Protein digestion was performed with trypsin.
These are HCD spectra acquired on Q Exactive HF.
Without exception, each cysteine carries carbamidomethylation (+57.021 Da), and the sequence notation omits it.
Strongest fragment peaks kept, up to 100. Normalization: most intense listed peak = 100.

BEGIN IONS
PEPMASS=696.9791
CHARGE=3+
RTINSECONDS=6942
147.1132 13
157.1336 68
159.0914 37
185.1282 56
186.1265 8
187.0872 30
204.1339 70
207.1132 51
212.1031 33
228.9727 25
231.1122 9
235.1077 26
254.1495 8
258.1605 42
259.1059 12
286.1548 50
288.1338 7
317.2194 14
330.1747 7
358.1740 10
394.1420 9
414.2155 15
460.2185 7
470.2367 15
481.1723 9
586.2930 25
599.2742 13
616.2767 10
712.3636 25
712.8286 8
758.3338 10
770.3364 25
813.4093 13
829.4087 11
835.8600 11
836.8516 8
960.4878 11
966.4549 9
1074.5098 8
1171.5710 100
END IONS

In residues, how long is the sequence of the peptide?
Its length is 18 residues.

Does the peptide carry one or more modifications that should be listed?
Nope.

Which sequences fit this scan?
LASFMDVDDEHYDSFIGK (confidence 0.99)

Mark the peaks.
147.1132 (y1), 157.1336 (a2), 185.1282 (b2), 204.1339 (y2), 254.1495 (b3-H2O), 317.2194 (y3), 394.1420 (int(FMD)), 712.8286 (y12²⁺), 770.3364 (y13²⁺), 829.4087 (y7), 835.8600 (y14²⁺), 966.4549 (y8)
Looks chimeric with: VWQFGSNVPNFTLEGHEK (3+), giving 286.1548 (b2), 414.2155 (b3), 470.2367 (y4), 712.3636 (y6), 813.4093 (y7), 960.4878 (y8), 1171.5710 (y10)